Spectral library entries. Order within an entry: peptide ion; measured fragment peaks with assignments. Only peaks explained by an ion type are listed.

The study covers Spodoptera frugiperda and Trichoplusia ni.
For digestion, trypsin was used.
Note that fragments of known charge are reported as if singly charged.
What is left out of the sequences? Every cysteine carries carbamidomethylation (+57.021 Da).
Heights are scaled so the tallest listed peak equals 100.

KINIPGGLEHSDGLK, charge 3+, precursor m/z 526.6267
(1109.559, 100) = y11
(129.103, 26) = y1-18
(228.134, 15) = internal-IN
(200.140, 13) = internal-IN-28
(656.341, 13) = y6
(147.113, 8) = y1
(1318.668, 8) = b13
(785.387, 7) = y7
(1012.509, 7) = y10
(441.319, 5) = a4
(130.087, 5) = y1-17
(469.316, 4) = b4
(317.218, 4) = y3
(328.673, 4) = y6^2+
(680.409, 3) = b7
(519.278, 3) = y5
(520.950, 3) = precursor-17^3+
(225.162, 2) = b2-17
Confidence in the match: high

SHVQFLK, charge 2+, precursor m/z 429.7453
(225.098, 100) = b2
(634.393, 67) = y5
(452.226, 55) = b4
(771.452, 51) = y6
(147.113, 41) = y1
(599.293, 39) = b5
(324.167, 37) = b3
(130.087, 28) = y1-17
(858.485, 28) = precursor
(129.103, 27) = y1-18
(228.134, 26) = internal-VQ
(375.204, 26) = internal-VQF
(407.266, 24) = y3
(197.104, 21) = a2
(571.299, 19) = a5
(260.197, 18) = y2
(535.324, 18) = y4
(120.081, 17) = imm(F)
(512.261, 12) = internal-HVQF
(518.300, 12) = y4-17
(207.088, 7) = b2-18
(517.311, 6) = y4-18
(237.135, 5) = internal-HV
(712.377, 5) = b6
Confidence in the match: high

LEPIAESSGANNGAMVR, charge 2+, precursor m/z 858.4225
(1263.575, 100) = y13
(1063.496, 64) = y11
(1192.537, 50) = y12
(1473.711, 42) = y15
(183.149, 39) = internal-PI-28
(976.466, 33) = y10
(889.432, 28) = y9
(211.144, 20) = internal-PI
(282.182, 16) = internal-PIA
(1376.659, 13) = y14
(411.225, 12) = internal-EPIA
(243.134, 11) = b2
(1245.561, 10) = y13-18
(215.139, 8) = a2
(761.374, 8) = y7
(832.409, 8) = y8
(1174.527, 8) = y12-18
(340.187, 6) = b3
(175.119, 5) = y1
(647.332, 5) = y6
(498.259, 4) = internal-PIAES
(533.289, 4) = y5
(405.229, 3) = y3
(1046.477, 3) = y11-17
(1455.689, 2) = y15-18
(314.172, 2) = internal-IAE
(653.352, 1) = b6
(201.088, 1) = internal-AE
(274.188, 1) = y2
(288.119, 1) = internal-AES
(185.129, 1) = internal-IA
Confidence in the match: high

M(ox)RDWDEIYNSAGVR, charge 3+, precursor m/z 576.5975
(849.320, 100) = b6
(766.386, 73) = y7
(603.322, 55) = y6
(962.404, 45) = b7
(136.076, 35) = imm(Y)
(720.279, 32) = b5
(489.278, 27) = y5
(785.324, 23) = b6-64
(749.360, 21) = y7-17
(175.119, 18) = y1
(402.246, 13) = y4
(586.295, 12) = y6-17
(656.282, 10) = b5-64
(898.408, 9) = b7-64
(331.210, 9) = y3
(934.404, 8) = a7
(879.468, 8) = y8
(821.327, 7) = a6
(278.115, 4) = internal-YN
Confidence in the match: high